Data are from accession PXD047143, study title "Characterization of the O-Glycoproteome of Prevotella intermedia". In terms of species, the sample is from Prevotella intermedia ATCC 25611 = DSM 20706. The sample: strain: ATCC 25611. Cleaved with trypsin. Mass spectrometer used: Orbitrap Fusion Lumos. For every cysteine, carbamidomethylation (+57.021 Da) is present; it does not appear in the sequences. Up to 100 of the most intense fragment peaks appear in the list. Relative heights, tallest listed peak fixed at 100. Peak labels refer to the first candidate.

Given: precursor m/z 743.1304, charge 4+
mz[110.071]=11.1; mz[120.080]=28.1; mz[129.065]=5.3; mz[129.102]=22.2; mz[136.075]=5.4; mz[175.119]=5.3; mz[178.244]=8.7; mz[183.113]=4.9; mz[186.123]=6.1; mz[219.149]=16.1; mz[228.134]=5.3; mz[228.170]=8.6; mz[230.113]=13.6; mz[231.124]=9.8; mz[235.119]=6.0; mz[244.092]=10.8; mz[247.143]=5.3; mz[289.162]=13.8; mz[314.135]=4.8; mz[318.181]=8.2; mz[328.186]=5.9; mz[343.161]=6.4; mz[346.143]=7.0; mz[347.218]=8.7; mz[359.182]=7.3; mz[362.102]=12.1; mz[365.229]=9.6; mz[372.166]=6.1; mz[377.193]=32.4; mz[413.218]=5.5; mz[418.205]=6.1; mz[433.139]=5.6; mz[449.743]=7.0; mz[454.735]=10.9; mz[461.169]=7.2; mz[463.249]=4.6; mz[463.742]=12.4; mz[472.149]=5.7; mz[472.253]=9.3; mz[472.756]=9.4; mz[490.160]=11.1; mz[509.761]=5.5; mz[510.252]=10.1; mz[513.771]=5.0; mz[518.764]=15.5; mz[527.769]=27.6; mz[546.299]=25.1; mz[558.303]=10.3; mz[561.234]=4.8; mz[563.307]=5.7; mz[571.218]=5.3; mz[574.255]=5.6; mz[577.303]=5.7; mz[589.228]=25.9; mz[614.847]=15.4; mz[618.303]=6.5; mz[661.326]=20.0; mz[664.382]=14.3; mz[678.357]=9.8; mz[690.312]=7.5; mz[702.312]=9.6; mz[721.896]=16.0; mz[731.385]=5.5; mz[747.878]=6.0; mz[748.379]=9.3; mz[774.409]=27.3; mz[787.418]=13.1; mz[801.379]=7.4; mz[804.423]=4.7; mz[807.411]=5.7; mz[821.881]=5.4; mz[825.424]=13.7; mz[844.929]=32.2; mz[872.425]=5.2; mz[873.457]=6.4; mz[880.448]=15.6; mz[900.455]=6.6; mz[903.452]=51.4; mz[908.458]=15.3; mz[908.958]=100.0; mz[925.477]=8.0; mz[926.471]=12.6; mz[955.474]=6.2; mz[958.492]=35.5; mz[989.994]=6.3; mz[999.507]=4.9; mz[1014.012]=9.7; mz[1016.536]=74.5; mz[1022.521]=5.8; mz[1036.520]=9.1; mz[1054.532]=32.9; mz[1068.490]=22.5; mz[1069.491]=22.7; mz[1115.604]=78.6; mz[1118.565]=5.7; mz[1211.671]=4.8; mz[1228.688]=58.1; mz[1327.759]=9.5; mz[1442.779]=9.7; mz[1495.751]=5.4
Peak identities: 175.12 -> y_1, 289.16 -> y_2, 418.21 -> y_3, 546.30 -> y_4, 661.33 -> y_5, 774.41 -> y_6, 903.45 -> y_7, 1016.54 -> y_8, 1115.60 -> y_9, 558.30 -> y_9²⁺, 1228.69 -> y_10, 614.85 -> y_10²⁺, 1327.76 -> y_11, 664.38 -> y_11²⁺, 1442.78 -> y_12, 721.90 -> y_12²⁺, 787.42 -> y_13²⁺, 844.93 -> y_14²⁺, 880.45 -> y_15²⁺, 908.96 -> y_16²⁺, 958.49 -> y_17²⁺, 1022.52 -> y_18²⁺, 228.17 -> b_2, 365.23 -> b_3, 678.36 -> b_6, 825.42 -> b_7, 413.22 -> b_7²⁺, 926.47 -> b_8, 463.74 -> b_8²⁺, 1054.53 -> b_9, 527.77 -> b_9²⁺, 577.30 -> b_10²⁺, 821.88 -> b_15²⁺, 999.51 -> y_8-NH3, 1211.67 -> y_10-NH3, 1014.01 -> y_18-NH3²⁺, 347.22 -> b_3-H2O, 807.41 -> b_7-H2O, 908.46 -> b_8-H2O, 454.74 -> b_8-H2O²⁺, 1036.52 -> b_9-H2O, 518.76 -> b_9-H2O²⁺, 129.07 -> internal-GA, 228.13 -> internal-QV, 230.11 -> internal-TQ, 235.12 -> internal-HP, 244.09 -> internal-EN, 314.14 -> internal-PSE, 328.19 -> internal-DVI, 343.16 -> internal-VGAD, 346.14 -> internal-MDV, 362.10 -> internal-DMD, 433.14 -> internal-ADMD, 461.17 -> internal-DMDV, 690.31 -> internal-PSEFTQ, 110.07 -> immonium H, 120.08 -> immonium F
Sequence: VKHPSEFTQVGADMDVIVLEIDKENR, 0.99
Molecular formula: C129H209N35O43S
Calculated monoisotopic mass: 2968.4964 Da
Cleavages seen: 22 of 25
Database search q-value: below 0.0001
Precursor neutral mass: 2968.492 Da
Order taken from the database: V1-K2, P4-E6